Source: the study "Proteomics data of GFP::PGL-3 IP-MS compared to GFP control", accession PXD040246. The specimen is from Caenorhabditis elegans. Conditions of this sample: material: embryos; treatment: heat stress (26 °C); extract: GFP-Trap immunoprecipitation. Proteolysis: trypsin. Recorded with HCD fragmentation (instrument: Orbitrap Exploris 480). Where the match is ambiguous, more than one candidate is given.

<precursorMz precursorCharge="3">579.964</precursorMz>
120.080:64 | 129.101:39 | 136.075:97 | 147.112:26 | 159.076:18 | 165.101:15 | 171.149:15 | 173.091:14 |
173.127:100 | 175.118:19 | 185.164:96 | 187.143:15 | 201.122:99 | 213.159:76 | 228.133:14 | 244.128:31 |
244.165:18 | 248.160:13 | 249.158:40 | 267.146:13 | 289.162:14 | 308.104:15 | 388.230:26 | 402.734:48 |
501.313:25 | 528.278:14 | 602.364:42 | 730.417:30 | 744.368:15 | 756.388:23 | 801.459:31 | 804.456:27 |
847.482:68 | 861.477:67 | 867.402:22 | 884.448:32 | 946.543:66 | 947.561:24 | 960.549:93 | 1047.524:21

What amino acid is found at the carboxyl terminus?
That is arginine (R).

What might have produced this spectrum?
ASYTDAGVTAAQTLVNR
Confidence: 99%

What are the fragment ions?
imm. Y at 136.075, b2 at 159.076, y1 at 175.118, y2 at 289.162, y3 at 388.230, y4 at 501.313, y5 at 602.364, y6 at 730.417, y7 at 801.459